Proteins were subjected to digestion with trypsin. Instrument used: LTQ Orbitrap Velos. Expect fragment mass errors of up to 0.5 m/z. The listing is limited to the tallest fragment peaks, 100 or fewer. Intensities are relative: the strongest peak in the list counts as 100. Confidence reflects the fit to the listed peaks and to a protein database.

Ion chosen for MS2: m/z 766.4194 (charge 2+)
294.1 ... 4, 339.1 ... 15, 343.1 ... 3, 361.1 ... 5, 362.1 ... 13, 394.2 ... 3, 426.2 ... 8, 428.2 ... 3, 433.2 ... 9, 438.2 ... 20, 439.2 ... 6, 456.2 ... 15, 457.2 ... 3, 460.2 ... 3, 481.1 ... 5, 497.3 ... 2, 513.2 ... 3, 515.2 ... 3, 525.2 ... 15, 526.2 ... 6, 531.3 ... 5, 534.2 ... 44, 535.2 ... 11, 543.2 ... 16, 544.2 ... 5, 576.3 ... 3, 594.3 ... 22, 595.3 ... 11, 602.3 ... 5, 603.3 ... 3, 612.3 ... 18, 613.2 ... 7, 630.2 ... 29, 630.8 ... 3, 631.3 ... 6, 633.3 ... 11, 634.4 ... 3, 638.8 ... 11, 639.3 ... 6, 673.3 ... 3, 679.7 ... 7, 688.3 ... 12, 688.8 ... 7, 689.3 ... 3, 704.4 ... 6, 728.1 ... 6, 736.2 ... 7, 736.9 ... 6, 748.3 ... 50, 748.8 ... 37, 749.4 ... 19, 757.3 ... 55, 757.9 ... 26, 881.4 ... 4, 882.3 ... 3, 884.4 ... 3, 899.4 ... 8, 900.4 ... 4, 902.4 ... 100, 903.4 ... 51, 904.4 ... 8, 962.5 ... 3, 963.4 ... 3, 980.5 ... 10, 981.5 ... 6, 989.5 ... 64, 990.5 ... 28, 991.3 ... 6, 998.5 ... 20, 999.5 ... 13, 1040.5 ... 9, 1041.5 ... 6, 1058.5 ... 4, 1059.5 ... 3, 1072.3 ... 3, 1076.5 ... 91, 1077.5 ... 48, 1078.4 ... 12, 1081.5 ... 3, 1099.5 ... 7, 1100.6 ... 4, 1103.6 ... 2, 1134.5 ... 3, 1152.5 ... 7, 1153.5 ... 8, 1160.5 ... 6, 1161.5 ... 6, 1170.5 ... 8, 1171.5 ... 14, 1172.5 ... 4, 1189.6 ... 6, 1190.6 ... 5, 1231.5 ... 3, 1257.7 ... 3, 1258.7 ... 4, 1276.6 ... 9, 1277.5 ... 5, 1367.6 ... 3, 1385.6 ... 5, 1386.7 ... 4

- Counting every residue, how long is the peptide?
  Peptide length = 16 residues.

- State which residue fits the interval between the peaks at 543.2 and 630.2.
  Peak-to-peak difference 87.0; matches serine (S), residue mass 87.0.

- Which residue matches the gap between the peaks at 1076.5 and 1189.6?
  The gap amounts to 113.1; the matching residue is leucine or isoleucine (L/I) at residue mass 113.1.

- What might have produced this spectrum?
  1. GVVSLSSPTAVTASQK: 99%

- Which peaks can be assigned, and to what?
  343.1 [b4] | 362.1 [y3] | 428.2 [a5] | 433.2 [y4] | 438.2 [b5-H2O] | 439.2 [b5-H2O iso1] | 456.2 [b5] | 457.2 [b5 iso1] | 515.2 [a6] | 525.2 [b6-H2O] | 526.2 [b6-H2O iso1] | 534.2 [y5] | 535.2 [y5 iso1] | 543.2 [b6] | 544.2 [b6 iso1] | 602.3 [a7] | 612.3 [b7-H2O] | 613.2 [b7-H2O iso1] | 630.2 [b7] | 633.3 [y6] | 634.4 [y6 iso1] | 638.8 [y13^2] | 688.3 [y14^2] | 704.4 [y7] | 757.3 [prec-H2O^2] | 881.4 [b10-H2O] | 884.4 [y9-H2O] | 899.4 [b10] | 900.4 [b10 iso1] | 902.4 [y9] | 903.4 [y9 iso1] | 980.5 [b11-H2O] | 981.5 [b11-H2O iso1] | 989.5 [y10] | 990.5 [y10 iso1] | 998.5 [b11] | 999.5 [b11 iso1] | 1058.5 [y11-H2O] | 1076.5 [y11] | 1077.5 [y11 iso1] | 1081.5 [b12-H2O] | 1099.5 [b12] | 1100.6 [b12 iso1] | 1152.5 [b13-H2O] | 1170.5 [b13] | 1171.5 [y12-H2O] | 1189.6 [y12] | 1190.6 [y12 iso1] | 1257.7 [b14] | 1258.7 [y13-H2O] | 1276.6 [y13] | 1277.5 [y13 iso1] | 1367.6 [b15-H2O] | 1385.6 [b15] | 1386.7 [b15 iso1]

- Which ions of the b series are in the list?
  b4, b5, b6, b7, b10, b11, b12, b13, b14 and b15.

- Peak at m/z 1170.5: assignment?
  That's b13 at m/z 1170.5, in other words the first 13 residues (GVVSLSSPTAVTA), charge 1+.

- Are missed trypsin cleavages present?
  None were missed.

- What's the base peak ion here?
  m/z 902.4 is y9: the last 9 residues (PTAVTASQK), charge 1+.